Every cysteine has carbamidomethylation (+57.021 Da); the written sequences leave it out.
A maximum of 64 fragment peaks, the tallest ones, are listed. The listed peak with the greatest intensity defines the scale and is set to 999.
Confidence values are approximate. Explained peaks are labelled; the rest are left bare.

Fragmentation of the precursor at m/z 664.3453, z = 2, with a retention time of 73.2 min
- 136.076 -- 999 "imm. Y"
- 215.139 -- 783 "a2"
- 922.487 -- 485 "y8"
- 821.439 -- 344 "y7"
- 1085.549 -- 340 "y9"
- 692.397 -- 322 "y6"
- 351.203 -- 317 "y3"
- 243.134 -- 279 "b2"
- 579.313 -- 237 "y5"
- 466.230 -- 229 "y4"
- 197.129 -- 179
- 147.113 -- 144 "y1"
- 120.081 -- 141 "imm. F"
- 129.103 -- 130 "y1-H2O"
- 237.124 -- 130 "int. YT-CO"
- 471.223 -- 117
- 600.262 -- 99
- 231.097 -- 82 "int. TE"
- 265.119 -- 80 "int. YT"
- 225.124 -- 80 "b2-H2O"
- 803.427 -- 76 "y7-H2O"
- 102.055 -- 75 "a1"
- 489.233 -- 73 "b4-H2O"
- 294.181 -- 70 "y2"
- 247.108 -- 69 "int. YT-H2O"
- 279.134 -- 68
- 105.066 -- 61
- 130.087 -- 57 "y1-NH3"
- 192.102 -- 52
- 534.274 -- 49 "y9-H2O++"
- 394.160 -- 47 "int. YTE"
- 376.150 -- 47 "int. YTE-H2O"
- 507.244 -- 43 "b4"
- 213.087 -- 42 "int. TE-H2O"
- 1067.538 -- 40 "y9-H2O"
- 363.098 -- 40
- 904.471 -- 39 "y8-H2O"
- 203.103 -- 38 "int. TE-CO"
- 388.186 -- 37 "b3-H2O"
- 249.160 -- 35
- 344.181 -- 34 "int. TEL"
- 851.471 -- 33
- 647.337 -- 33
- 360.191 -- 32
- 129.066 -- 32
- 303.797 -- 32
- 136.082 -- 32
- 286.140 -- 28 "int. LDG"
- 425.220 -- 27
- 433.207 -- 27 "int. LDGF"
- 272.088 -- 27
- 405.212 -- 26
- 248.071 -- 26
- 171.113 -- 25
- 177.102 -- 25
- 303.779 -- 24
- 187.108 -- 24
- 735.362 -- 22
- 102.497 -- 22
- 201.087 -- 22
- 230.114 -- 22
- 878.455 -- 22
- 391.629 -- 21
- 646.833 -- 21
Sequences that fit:
1) ELYTELLDGFK (very strong, 99%)
Mods: none
Chemical formula: C62H94N12O20
Bonds covered: 9 of 10
From protein: Protein MIX23 (LOC116289922, A0A6P8HCC2)
Residues: 59-69
Order not shown by the fragments: E1-L2

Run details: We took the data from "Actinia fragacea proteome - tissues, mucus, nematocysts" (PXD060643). Sample: Actinia fragacea. Cleaved with trypsin. Fragmentation: HCD; instrument: Q Exactive HF.